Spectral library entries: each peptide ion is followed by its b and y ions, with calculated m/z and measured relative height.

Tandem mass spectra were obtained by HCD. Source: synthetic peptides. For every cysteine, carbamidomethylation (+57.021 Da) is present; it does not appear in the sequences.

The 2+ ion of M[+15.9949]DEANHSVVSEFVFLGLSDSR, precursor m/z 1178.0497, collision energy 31
175.119;100 "y1"
262.151;999 "y2"
263.070;80 "b2"
377.178;60 "y3"
392.112;100 "b3"
463.149;70 "b4"
464.210;100 "y4"
634.315;649 "y6"
714.251;240 "b6"
747.400;350 "y7"
801.283;240 "b7"
889.957;240 "y16++"
894.468;659 "y8"
900.352;220 "b8"
993.536;210 "y9"
999.420;200 "b9"
1047.019;80 "y19++"
1140.605;330 "y10"
1269.647;100 "y11"
1356.679;879 "y12"
1455.748;819 "y13"
1554.816;460 "y14"
1641.848;659 "y15"
1778.907;90 "y16"

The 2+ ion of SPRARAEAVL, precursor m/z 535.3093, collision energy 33
132.102;543 "y1"
231.170;369 "y2"
284.669;239 "b5++"
320.188;109 "b6++"
341.193;152 "b3"
384.709;999 "b7++"
420.228;652 "b8++"
443.267;152 "y8++"
469.762;999 "b9++"
491.793;282 "y9++"
729.425;434 "y7"
839.448;65 "b8"

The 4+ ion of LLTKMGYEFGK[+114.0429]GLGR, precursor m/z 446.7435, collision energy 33
175.119;90 "y1"
227.175;120 "b2"
232.140;260 "y2"
294.183;110 "b5++"
322.694;120 "b6++"
345.224;130 "y3"
351.206;90 "y6++"
402.246;999 "y4"
424.741;100 "y7++"
486.250;40 "y12+++"
519.933;40 "y13+++"
542.281;130 "b9++"
557.628;30 "y14+++"
570.793;90 "y9++"
587.359;120 "b5"
599.304;40 "y10++"
644.380;300 "b6"
664.824;80 "y11++"
701.405;390 "y6"
720.371;30 "b12++"
728.872;90 "y12++"
848.474;230 "y7"
936.486;20 "b8"
977.516;100 "y8"
1083.554;30 "b9"
1140.576;40 "b10"
1197.601;50 "y10"
1328.642;30 "y11"

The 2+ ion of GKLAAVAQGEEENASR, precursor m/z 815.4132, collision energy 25
175.119;30 "y1"
186.124;120 "b2"
262.151;50 "y2"
299.208;100 "b3"
333.188;20 "y3"
370.245;210 "b4"
441.282;270 "b5"
447.231;90 "y4"
540.350;589 "b6"
576.274;60 "y5"
611.388;330 "b7"
705.316;90 "y6"
722.855;140 "y14++"
739.446;320 "b8"
786.902;30 "y15++"
796.468;50 "b9"
834.359;90 "y7"
891.380;589 "y8"
925.510;70 "b10"
1019.439;390 "y9"
1054.553;40 "b11"
1090.476;999 "y10"
1189.544;390 "y11"
1260.582;290 "y12"
1297.638;10 "b13"
1331.619;230 "y13"
1368.675;20 "b14"
1444.703;60 "y14"

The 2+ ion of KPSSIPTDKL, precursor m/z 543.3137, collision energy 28
132.102;87 "y1"
226.155;300 "b2"
260.197;462 "y2"
313.187;37 "b3"
375.224;112 "y3"
400.219;37 "b4"
413.719;25 "b8++"
476.271;37 "y4"
477.766;387 "b9++"
479.266;487 "y9++"
513.303;999 "b5"
573.324;812 "y5"
610.356;50 "b6"
686.408;37 "y6"
711.404;275 "b7"
773.440;62 "y7"
826.430;887 "b8"
860.472;287 "y8"
954.525;112 "b9"
957.525;775 "y9"

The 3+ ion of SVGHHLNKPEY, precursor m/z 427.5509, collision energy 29
182.081;90 "y1"
187.108;240 "b2"
244.129;60 "b3"
311.124;20 "y2"
373.191;20 "b7++"
381.188;10 "b4"
382.203;30 "y6++"
408.177;370 "y3"
450.732;330 "y7++"
518.247;50 "b5"
519.262;140 "y8++"
536.271;90 "y4"
547.773;999 "y9++"
550.286;30 "b10++"
597.307;160 "y10++"
650.314;140 "y5"
745.374;20 "b7"
763.398;150 "y6"
873.469;10 "b8"
900.457;300 "y7"

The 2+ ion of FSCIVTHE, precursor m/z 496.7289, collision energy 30
148.060;30 "y1"
235.108;460 "b2"
285.119;869 "y2"
379.679;370 "y6++"
386.167;889 "y3"
395.138;220 "b3"
423.202;120 "b7++"
485.235;999 "y4"
508.222;40 "b4"
598.320;679 "y5"
758.350;879 "y6"
845.382;879 "y7"

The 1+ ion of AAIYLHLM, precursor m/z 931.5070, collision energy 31
256.166;699 "b3"
263.142;110 "y2"
400.201;999 "y3"
419.229;629 "b4"
513.285;170 "y4"
532.313;310 "b5"
669.372;959 "b6"
782.456;529 "b7"

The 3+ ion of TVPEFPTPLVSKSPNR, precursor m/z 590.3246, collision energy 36
175.119;190 "y1"
201.123;230 "b2"
301.174;20 "y5++"
344.690;70 "y6++"
386.215;200 "y3"
394.225;100 "y7++"
450.767;30 "y8++"
473.247;509 "y4"
499.293;999 "y9++"
549.817;170 "y10++"
598.343;340 "y11++"
601.342;230 "y5"
671.878;410 "y12++"
688.374;969 "y6"
736.399;30 "y13++"
784.925;30 "y14++"
787.442;619 "y7"
900.526;140 "y8"
997.579;909 "y9"
1098.627;220 "y10"
1195.679;440 "y11"
1342.748;20 "y12"

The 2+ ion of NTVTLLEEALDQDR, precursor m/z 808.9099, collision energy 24
175.119;140 "y1"
216.098;350 "b2"
290.146;60 "y2"
315.166;210 "b3"
416.214;230 "b4"
418.204;150 "y3"
529.298;170 "b5"
533.231;450 "y4"
601.307;40 "y10++"
642.382;110 "b6"
646.315;290 "y5"
701.365;40 "y12++"
717.353;360 "y6"
771.425;90 "b7"
846.395;470 "y7"
900.467;90 "b8"
971.504;130 "b9"
975.438;999 "y8"
1084.589;40 "b10"
1088.522;969 "y9"
1201.606;360 "y10"
1302.654;899 "y11"
1401.722;190 "y12"

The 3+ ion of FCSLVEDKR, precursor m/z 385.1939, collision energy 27
152.111;30 "y2++"
175.119;220 "y1"
209.624;150 "y3++"
274.145;30 "y4++"
303.214;999 "y2"
308.106;200 "b2"
323.680;330 "y5++"
380.222;180 "y6++"
395.138;120 "b3"
418.241;300 "y3"
423.738;609 "y7++"
503.753;739 "y8++"
508.222;70 "b4"
547.283;829 "y4"
607.291;10 "b5"
646.352;899 "y5"
759.436;250 "y6"
846.468;100 "y7"